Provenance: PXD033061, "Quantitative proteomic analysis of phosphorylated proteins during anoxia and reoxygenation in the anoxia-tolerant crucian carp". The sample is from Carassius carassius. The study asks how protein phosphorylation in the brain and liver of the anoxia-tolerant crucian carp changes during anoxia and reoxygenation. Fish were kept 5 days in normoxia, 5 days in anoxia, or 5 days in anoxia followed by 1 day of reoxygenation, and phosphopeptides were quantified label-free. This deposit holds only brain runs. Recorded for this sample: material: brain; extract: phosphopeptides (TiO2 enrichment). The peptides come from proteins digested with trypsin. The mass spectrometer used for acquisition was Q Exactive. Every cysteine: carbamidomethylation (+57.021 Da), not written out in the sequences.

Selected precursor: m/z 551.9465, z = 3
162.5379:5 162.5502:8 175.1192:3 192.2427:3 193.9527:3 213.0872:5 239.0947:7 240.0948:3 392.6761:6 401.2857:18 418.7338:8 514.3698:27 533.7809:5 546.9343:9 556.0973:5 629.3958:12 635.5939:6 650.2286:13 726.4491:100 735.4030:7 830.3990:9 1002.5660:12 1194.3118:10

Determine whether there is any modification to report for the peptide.
Yes, modified as follows: phosphorylation on S1.

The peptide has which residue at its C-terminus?
Residue: arginine (R).

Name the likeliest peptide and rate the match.
- S[+79.9663]QDIKFEPDILLR, 99%

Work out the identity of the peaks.
y(1) at 175.1192; internal PD at 213.0872; y(3) at 401.2857; y(4) at 514.3698; y(5) at 629.3958; y(6) at 726.4491; y(12)-17^2 at 735.4030; b(7)-98 at 830.3990; y(8) at 1002.5660

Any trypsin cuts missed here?
After K5; 1 in total.

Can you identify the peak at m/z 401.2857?
You are looking at y(3) at m/z 401.2857, which corresponds to the last 3 residues (LLR), charge 1+.

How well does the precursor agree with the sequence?
The calculated m/z is 551.9464, so the error is +0.1 ppm.

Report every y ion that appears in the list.
y1, y3, y4, y5, y6 and y8.